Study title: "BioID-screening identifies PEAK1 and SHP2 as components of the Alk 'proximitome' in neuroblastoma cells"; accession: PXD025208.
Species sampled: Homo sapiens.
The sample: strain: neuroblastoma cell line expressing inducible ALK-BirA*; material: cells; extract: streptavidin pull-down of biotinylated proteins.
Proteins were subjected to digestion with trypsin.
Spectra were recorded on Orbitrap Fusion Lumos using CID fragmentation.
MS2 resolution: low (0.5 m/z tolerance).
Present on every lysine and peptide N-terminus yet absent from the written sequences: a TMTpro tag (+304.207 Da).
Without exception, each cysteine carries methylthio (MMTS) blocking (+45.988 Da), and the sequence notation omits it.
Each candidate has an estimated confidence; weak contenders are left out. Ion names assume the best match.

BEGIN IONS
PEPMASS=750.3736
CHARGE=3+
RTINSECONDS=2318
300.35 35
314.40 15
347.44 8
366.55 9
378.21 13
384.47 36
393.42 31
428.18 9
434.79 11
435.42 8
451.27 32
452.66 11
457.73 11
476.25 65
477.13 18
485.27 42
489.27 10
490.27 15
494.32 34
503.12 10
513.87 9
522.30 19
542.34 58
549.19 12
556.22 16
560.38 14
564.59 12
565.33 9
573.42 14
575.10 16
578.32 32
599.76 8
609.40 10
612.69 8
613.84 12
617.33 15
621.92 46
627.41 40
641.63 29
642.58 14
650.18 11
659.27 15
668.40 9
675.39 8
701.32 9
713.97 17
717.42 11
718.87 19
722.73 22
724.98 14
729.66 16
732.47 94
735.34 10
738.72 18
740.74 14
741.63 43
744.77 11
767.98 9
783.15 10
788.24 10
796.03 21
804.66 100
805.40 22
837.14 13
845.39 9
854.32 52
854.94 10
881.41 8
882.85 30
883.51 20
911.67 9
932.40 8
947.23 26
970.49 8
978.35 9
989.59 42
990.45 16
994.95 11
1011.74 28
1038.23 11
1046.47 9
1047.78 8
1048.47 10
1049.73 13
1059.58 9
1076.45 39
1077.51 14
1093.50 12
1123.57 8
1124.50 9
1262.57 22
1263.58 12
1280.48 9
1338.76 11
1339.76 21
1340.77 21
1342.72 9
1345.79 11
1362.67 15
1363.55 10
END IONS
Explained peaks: 428.18 y4; 485.27 y5 +G; 542.34 y6 +G; 932.40 y9 +QYV; 989.59 y10 +G; 1076.45 y11 +S; 1262.57 y12 +W; 490.27 b2 +NA; 627.41 b3 +H; 314.40 b3²⁺; 393.42 b5²⁺ +SA; 494.32 b7²⁺ +TT; 854.32 b13²⁺; 882.85 b14²⁺ +G; 911.67 b15²⁺ +G; 947.23 b16²⁺ +A; 1038.23 b18²⁺ +E[Dehydrated]A; 609.40 b3-H2O; 970.49 b7-NH3; 621.92 b9-H2O²⁺; 804.66 y8 or b12²⁺; 990.45 y10 13C; 1077.51 y11 13C; 1263.58 y12 13C
ID: NAHSATTWSGQYVGGAE[Dehydrated]AR
Chance of being right: 65%
Alternatives: NAHS[Dehydrated]ATTWSGQYVGGAEAR, probability 5%; other, probability 30%
The fragments leave the site open.